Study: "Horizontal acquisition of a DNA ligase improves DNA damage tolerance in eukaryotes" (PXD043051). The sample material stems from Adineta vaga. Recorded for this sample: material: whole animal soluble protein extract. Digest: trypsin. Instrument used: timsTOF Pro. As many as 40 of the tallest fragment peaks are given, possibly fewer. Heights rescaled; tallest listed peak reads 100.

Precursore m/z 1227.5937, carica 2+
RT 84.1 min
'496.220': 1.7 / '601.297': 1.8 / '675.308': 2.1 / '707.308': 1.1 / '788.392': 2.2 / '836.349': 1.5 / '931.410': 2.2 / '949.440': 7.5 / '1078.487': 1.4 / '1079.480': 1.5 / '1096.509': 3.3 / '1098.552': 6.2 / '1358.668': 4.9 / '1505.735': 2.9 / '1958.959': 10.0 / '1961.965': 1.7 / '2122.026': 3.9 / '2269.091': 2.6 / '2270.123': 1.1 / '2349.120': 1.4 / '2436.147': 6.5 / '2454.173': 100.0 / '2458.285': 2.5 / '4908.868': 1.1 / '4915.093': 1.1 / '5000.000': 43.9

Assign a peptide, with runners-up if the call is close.
1. GQFYPNELFPYPNVLNEEQR - 99%

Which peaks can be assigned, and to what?
675.308 is y5 | 788.392 is y6 | 1098.552 is y9 | 1358.668 is y11 | 1505.735 is y12 | 1958.959 is y16 | 2122.026 is y17 | 2269.091 is y18 | 496.220 is b4 | 707.308 is b6 | 836.349 is b7 | 949.440 is b8 | 1096.509 is b9 | 1079.480 is b9-NH3 | 2454.173 is precursor | 601.297 is int. PNELF